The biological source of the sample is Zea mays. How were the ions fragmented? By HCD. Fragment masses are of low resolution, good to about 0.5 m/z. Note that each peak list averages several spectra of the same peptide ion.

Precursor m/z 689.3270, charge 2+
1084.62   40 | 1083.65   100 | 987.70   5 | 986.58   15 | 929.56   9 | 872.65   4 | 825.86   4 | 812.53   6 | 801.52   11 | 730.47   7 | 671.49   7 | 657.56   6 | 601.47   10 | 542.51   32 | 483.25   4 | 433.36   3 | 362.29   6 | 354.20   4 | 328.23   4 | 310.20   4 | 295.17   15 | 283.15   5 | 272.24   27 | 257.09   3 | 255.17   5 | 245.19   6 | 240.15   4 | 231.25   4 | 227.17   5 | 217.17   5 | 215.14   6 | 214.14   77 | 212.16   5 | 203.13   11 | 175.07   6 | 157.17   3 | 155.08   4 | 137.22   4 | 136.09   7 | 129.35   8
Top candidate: FM[Oxidation]PGGAAESLEPR (99%)
Modified residues: oxidation on M2 | Elemental formula: C59H92N16O20S | Share of listed intensity explained: 59% | Bond coverage: 9 of 12
Ion assignments: 1083.65 y11, 1084.62 y11 isotope, 542.51 y11^2+, 272.24 y2, 986.58 y10, 295.17 b2, 801.52 y7, 601.47 y5, 929.56 y9, 730.47 y6, 175.07 y1, 987.70 y10 isotope, 255.17 y2-NH3, 872.65 y8, 157.17 y1-H2O